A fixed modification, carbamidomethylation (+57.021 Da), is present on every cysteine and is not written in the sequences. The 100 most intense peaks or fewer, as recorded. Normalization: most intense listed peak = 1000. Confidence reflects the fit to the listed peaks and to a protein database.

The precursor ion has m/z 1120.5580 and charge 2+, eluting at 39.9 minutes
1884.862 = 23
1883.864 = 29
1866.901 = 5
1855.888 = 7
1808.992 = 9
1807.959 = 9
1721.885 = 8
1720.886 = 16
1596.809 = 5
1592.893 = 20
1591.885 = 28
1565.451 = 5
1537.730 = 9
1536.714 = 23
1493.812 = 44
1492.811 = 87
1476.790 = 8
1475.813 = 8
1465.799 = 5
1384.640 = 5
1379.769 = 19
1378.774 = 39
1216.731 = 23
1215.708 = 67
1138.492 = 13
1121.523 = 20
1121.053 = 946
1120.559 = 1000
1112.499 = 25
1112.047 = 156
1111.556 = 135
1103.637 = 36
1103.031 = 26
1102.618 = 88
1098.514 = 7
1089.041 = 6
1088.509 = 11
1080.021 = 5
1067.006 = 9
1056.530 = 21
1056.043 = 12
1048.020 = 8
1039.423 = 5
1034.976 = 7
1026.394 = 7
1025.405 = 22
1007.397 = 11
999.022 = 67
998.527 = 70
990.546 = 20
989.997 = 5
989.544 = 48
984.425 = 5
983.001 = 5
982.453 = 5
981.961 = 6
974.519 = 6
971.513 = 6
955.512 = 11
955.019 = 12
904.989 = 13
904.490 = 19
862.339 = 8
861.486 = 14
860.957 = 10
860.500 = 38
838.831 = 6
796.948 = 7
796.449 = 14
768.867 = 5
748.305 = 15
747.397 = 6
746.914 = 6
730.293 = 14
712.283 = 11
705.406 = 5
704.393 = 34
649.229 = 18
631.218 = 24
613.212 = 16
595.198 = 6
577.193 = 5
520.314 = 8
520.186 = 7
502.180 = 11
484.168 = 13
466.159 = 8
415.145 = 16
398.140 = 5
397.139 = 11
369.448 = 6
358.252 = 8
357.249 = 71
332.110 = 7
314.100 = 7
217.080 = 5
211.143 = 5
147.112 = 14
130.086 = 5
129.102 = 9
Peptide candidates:
#1 EDSTSEVNYIIERPSYPLK, 0.99
Monoisotopic mass: 2239.1008 Da
Precursor error: +0.3 ppm
Intensity explained: 85%
Backbone bonds with an ion: 16 of 18
Precursor neutral mass: 2239.101 Da
Order taken from the database: P14-S15, P17-L18
Identified fragments: 129.102 (y1-18), 130.086 (y1-17), 147.112 (y1), 211.143 (internal PL), 217.080 (a2), 314.100 (b3-18), 332.110 (b3), 357.249 (y3), 358.252 (y3+i), 415.145 (b4-18), 502.180 (b5-18), 520.186 (b5), 520.314 (y4), 631.218 (b6-18), 649.229 (b6), 704.393 (y6), 730.293 (b7-18), 746.914 (y12^2), 748.305 (b7), 768.867 (b13^2), 796.449 (y13^2), 796.948 (y13^2+i), 860.500 (y7), 860.957 (y14^2), 862.339 (b8), 904.490 (y15^2), 904.989 (y15^2+i), 955.019 (y16^2), 955.512 (y16^2+i), 971.513 (y8-18), 981.961 (b17-18^2), 989.544 (y8), 989.997 (y17-17^2), 990.546 (y8+i), 998.527 (y17^2), 999.022 (y17^2+i), 1007.397 (b9-18), 1025.405 (b9), 1056.043 (y18^2), 1102.618 (y9), 1111.556 (parent-18^2), 1120.559 (parent^2), 1121.053 (parent^2+i), 1138.492 (b10), 1215.708 (y10), 1378.774 (y11), 1379.769 (y11+i), 1475.813 (y12-17), 1492.811 (y12), 1493.812 (y12+i), 1536.714 (b13), 1537.730 (b13+i), 1591.885 (y13), 1592.893 (y13+i), 1807.959 (y15), 1883.864 (b16), 1884.862 (b16+i)

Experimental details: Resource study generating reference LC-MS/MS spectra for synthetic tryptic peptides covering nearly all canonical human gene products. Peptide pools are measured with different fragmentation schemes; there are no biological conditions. These are HCD spectra. The sample consists of synthetic peptides.